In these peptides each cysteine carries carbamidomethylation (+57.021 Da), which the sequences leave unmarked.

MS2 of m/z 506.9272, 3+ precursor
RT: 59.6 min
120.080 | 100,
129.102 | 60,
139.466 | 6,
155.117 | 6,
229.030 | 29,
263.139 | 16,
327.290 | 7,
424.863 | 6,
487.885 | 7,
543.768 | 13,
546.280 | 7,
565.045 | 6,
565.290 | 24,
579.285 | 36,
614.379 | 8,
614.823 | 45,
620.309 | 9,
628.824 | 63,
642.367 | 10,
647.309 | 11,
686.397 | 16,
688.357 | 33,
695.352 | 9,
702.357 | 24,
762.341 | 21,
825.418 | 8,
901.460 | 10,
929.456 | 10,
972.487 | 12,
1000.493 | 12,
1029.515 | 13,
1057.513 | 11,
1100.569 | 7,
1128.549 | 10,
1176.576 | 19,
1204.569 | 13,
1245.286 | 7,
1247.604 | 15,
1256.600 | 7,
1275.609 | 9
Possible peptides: {"KAGFAGDDAPRAVFP": "very high"}
Theoretical neutral mass: 1517.7627 Da
Mass error: -1.9 ppm
Intensity explained: 42%
Peptide ends: one end was not made by the enzyme
Residues the ladder does not order: K1-D7, P10-R11
Matched peaks: {"263.139": "y2", "686.397": "y6", "647.309": "b7", "762.341": "b8", "543.768": "b11^2+", "579.285": "b12^2+", "628.824": "b13^2+", "702.357": "b14^2+", "120.080": "b3-H2O^2+", "620.309": "b13-NH3^2+"}

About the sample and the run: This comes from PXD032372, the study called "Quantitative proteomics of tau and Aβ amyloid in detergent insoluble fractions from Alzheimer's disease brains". The material is from Homo sapiens. For digestion, Lys-N was used. Spectra from Orbitrap Eclipse, fragmentation method HCD.